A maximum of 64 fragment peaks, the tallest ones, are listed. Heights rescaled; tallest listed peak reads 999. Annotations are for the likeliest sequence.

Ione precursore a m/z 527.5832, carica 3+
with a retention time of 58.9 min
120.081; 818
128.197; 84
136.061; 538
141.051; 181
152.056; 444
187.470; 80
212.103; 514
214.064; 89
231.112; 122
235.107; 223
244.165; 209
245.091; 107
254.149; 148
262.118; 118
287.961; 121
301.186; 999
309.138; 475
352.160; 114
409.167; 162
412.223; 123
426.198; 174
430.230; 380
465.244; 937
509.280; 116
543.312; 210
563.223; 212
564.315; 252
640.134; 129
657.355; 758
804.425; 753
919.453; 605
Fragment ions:
- 244.165: y(2) +PK
- 301.186: y(3) +G
- 430.230: y(4) +E
- 543.312: y(5) +L
- 657.355: y(6) +N
- 804.425: y(7) +F
- 919.453: y(8) +D
- 563.223: b(5)
- 412.223: y(4)-H2O
- 254.149: b(3)-H3PO4
- 465.244: b(5)-H3PO4
- 564.315: b(6)-H3PO4
- 212.103: int PN
- 262.118: int FN
- 426.198: int PNVD
- 120.081: imm F
Peptide: IS[Phospho]APNVDFNLEGPK
Estimated confidence: very high, 99%
Molecular formula: C67H106N17O25P
Precursor mass error: -0.4 ppm
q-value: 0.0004
From protein: Neuroblast differentiation-associated protein AHNAK (AHNAK, Q09666)
Residues: 5447-5460
Order not fixed by the main ion series: I1-N5, P13-K14

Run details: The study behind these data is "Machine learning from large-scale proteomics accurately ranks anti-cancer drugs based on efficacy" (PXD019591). Organism(s): Homo sapiens. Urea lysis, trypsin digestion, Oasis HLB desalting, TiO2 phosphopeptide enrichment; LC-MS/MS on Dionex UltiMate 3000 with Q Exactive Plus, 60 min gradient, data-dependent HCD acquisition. Recorded for this sample: material: cancer cell line. Protein cleavage by trypsin. Mass spectrometer: Q Exactive Plus.